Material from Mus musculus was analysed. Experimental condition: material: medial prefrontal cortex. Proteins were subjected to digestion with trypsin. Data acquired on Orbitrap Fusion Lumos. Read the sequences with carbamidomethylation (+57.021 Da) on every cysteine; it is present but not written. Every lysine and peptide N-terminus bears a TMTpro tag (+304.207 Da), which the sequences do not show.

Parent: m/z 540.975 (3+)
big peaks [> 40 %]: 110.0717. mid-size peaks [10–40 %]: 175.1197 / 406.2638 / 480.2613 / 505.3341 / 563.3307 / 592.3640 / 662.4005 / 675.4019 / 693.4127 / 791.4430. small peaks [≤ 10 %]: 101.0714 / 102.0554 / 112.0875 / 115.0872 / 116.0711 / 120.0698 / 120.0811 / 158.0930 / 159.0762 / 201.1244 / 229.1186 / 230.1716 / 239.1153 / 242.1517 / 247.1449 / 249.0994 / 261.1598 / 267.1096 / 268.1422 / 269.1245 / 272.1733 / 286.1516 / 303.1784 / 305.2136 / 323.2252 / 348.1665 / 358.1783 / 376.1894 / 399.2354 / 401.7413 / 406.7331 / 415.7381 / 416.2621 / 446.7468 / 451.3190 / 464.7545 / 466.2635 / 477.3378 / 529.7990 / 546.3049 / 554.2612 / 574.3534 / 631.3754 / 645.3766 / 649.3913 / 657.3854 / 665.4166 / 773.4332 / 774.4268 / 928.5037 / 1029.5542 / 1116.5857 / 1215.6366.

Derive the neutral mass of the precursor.
(m/z − 1.00728) × 3 = 1619.903 Da.

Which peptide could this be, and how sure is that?
TVSTHEVFLQR (almost certain, 99%)

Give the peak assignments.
[(175.1197, "y1+ +R"), (303.1784, "y2+ +Q"), (416.2621, "y3+ +L"), (563.3307, "y4+ +F"), (662.4005, "y5+ +V"), (791.4430, "y6+ +E"), (928.5037, "y7+ +H"), (464.7545, "y7++"), (1029.5542, "y8+ +T"), (1116.5857, "y9+ +S"), (406.2638, "b1+ +T"), (505.3341, "b2+ +V"), (592.3640, "b3+ +S"), (693.4127, "b4+ +T"), (415.7381, "b5++ +H"), (480.2613, "b6++ +E"), (529.7990, "b7++ +V"), (158.0930, "y1-NH3+"), (286.1516, "y2-NH3+"), (399.2354, "y3-NH3+"), (546.3049, "y4-NH3+"), (645.3766, "y5-NH3+"), (773.4332, "y6-H2O+"), (574.3534, "b3-H2O+"), (675.4019, "b4-H2O+"), (406.7331, "b5-H2O++"), (477.3378, "a2+"), (665.4166, "a4+"), (201.1244, "int. EV-CO"), (229.1186, "int. EV"), (239.1153, "int. TH"), (242.1517, "int. LQ"), (247.1449, "int. VF"), (249.0994, "int. HE-H2O"), (261.1598, "int. FL"), (267.1096, "int. HE"), (358.1783, "int. EVF-H2O"), (376.1894, "int. EVF"), (101.0714, "Imm-Q"), (102.0554, "Imm-E"), (110.0717, "Imm-H"), (112.0875, "Imm-R-NH3"), (120.0811, "Imm-F"), (305.2136, "whole tag")]

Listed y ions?
y1, y2, y3, y4, y5, y6, y7, y8 and y9.